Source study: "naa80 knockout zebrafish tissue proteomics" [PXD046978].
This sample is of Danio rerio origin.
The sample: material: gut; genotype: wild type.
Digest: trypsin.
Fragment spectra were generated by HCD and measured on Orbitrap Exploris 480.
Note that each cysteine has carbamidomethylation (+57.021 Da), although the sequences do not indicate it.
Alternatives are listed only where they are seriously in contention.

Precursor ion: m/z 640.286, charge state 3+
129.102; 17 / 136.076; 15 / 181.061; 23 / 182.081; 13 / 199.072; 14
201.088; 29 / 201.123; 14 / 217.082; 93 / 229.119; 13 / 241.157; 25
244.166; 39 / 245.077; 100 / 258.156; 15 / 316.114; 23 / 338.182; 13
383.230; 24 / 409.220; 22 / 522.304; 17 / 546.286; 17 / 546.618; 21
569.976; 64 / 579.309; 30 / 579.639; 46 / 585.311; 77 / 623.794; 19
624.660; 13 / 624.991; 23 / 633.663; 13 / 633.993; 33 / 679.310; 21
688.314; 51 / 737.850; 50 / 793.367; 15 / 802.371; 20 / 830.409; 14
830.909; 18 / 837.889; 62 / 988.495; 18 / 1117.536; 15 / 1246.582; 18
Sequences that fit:
- DEAEVEEEEEDKDKPK	almost certain
Modified residues: none | Elemental formula: C78H123N19O37 | Calculated monoisotopic mass: 1917.8327 Da | Cleavages seen: 8 of 15 | Organism: Danio rerio | Precursor neutral mass: 1917.836 Da | Peptide ends: one end was not made by the enzyme
Peak labels: 129.102 is y1-H2O, 201.088 is internal EA, 201.123 is internal EV-CO, 217.082 is a2, 229.119 is internal EV, 244.166 is y2, 245.077 is b2, 316.114 is b3, 623.794 is y10(2+), 679.310 is y11-H2O(2+), 688.314 is y11(2+), 737.850 is y12(2+), 793.367 is y13-H2O(2+), 802.371 is y13(2+), 837.889 is y14(2+), 988.495 is y8, 1117.536 is y9, 1246.582 is y10